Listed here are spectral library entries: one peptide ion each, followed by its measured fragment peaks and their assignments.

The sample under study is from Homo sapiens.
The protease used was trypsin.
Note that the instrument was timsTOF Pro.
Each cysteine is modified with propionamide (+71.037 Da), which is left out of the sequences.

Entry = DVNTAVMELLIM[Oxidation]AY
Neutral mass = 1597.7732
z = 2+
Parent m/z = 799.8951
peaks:
244.110   29
261.129   55
289.178   39
329.148   38 <b3>
400.158   83 <y3>
402.202   30
412.182   100 <b4-18>
422.274   28
444.213   29
469.305   36 <int ELLI>
477.761   26
483.222   73 <b5-18>
484.205   36 <b5-17>
501.235   52 <b5>
507.305   26
513.239   71 <y4>
514.746   27
516.720   29
534.773   30
535.784   30
549.777   26
582.288   50 <b6-18>
583.270   40 <b6-17>
583.281   26
586.327   46
600.295   63 <b6>
600.356   30
601.307   94
612.292   37
626.331   28 <y5>
628.331   27
647.822   28
657.366   30
664.415   27
664.828   28
665.842   26
674.272   29
736.401   26
737.378   26
747.378   29
759.411   74
765.289   34
767.382   27
782.286   44
793.412   26
818.408   30
818.436   27
842.380   28 <b8-18>
843.361   37 <b8-17>
860.390   29 <b8>
861.382   27
862.374   26
872.467   27
873.451   35
917.486   38
920.492   29
973.454   28 <b9>
974.469   50
979.466   28
999.478   55 <y8>
1060.559   29
1086.559   27 <b10>
1199.635   27 <b11>
1296.187   27
Estimated probability: 0.99

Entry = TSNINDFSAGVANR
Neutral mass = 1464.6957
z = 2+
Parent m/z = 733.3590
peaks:
285.123   8 <b3-18>
303.132   32 <b3>
360.201   9 <y3>
371.196   4
372.215   4
388.221   20 <a4>
397.220   4
416.218   21 <b4>
424.738   6
442.279   6
450.199   5
455.109   6
457.213   7
459.268   6 <y4>
485.243   5
497.165   7
504.296   5
516.291   36 <y5>
531.256   5
534.800   7
548.823   5
563.321   7
564.239   6
587.240   4
587.286   5
587.327   42 <y6>
588.323   16
601.139   6
611.233   5
618.172   5
628.255   9 <b6-17>
639.312   6 <y12^2>
645.283   7 <b6>
645.296   5
646.286   9
661.360   7
674.361   79 <y7>
700.303   5
700.773   7
702.330   5
709.782   6
718.266   11
724.314   5
724.350   14 <parent-18^2>
758.432   5
775.329   6 <b7-17>
804.403   8 <y8-17>
821.427   52 <y8>
823.419   5
848.451   5
849.463   7
936.456   48 <y9>
971.531   4
1011.521   6
1033.474   9 <y10-17>
1050.493   100 <y10>
1051.570   5
1061.438   5
1061.472   13
1068.594   6
1155.618   9
1163.580   17 <y11>
1164.569   6
1173.559   7
Estimated probability: 0.99

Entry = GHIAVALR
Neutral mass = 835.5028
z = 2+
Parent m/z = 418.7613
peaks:
233.145   9
252.179   5
272.181   17
286.205   6
288.203   6 <y2>
289.135   6
298.191   4
309.178   5
311.038   5
323.172   8
331.101   6
342.214   18 <y3-17>
343.124   3
359.239   11 <y3>
368.211   11
379.208   6 <b4>
397.292   8
401.750   9
409.207   5
427.230   6
428.261   4
447.193   5
451.261   5
458.313   11 <y4>
466.242   7
495.224   6
499.274   12
507.231   2
512.235   7
521.290   2
521.315   10 <a6>
524.269   7
525.263   7
529.345   100 <y5>
530.362   5
531.344   4
538.217   6
538.338   3
540.331   5
543.254   2
543.306   5
549.313   7 <b6>
550.319   7
553.332   5
575.306   5
581.256   4
594.304   8
596.287   4
601.415   5
603.317   4
616.398   9
636.323   6
637.335   8
642.434   52 <y6>
652.408   13
661.343   5
696.378   5
705.362   5
709.367   2
723.419   5
738.403   5
797.446   2
802.390   4
804.359   4
Estimated probability: 0.98

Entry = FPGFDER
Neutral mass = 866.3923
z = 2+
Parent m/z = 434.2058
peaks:
217.084   1
226.125   1
227.180   1
232.139   1
245.113   1
252.102   1
256.161   1
269.127   3
274.153   1 <a3>
287.136   2 <y2-17>
288.203   1
302.151   3 <b3>
304.149   1
304.164   27 <y2>
312.695   1
315.177   1
320.124   2 <int GFD>
320.133   1
324.229   1
333.195   1
335.157   1
360.671   9 <y6^2>
384.151   2
389.221   1
392.149   3 <int FDE>
395.189   1
402.167   3 <y3-17>
403.163   2
409.173   2
417.178   6 <int PGFD>
419.190   9 <y3>
426.230   1
442.227   1
449.167   3 <int GFDE>
491.234   1
499.223   1
514.298   3
526.323   1
531.235   1
546.229   2 <b5-18>
552.197   1
564.230   1
566.258   16 <y4>
567.273   1
581.252   1
588.242   2
605.252   1
606.256   5 <y5-17>
606.325   3
608.253   1
623.251   1
623.279   100 <y5>
660.294   1
661.302   1
686.281   1
700.351   1
703.308   1 <y6-17>
720.329   30 <y6>
720.353   1
777.434   1
830.464   1
Estimated probability: 0.99